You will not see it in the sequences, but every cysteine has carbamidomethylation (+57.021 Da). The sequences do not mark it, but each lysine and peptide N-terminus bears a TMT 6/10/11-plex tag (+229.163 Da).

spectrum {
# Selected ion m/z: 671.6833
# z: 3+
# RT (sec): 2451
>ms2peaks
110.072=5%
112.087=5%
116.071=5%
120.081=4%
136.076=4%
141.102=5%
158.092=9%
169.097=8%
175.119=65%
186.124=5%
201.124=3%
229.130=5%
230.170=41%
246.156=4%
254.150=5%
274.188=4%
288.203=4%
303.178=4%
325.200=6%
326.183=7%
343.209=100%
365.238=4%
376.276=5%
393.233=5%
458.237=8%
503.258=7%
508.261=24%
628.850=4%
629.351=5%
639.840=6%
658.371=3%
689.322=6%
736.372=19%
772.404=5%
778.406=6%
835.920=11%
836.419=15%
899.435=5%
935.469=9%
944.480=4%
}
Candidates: no confident match

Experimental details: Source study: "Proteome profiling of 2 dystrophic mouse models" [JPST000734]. The origin of the sample is Mus musculus. Sample conditions: strain: C57BL/6 background; material: tibialis anterior muscle; health: mixed: healthy and Duchenne muscular dystrophy models; multiplexed genotypes: wild type, mdx, mdx52 (3 mice each); fraction: IEF fraction 21. Digestion of the proteins employed trypsin. Instrument and fragmentation method: Q Exactive, HCD.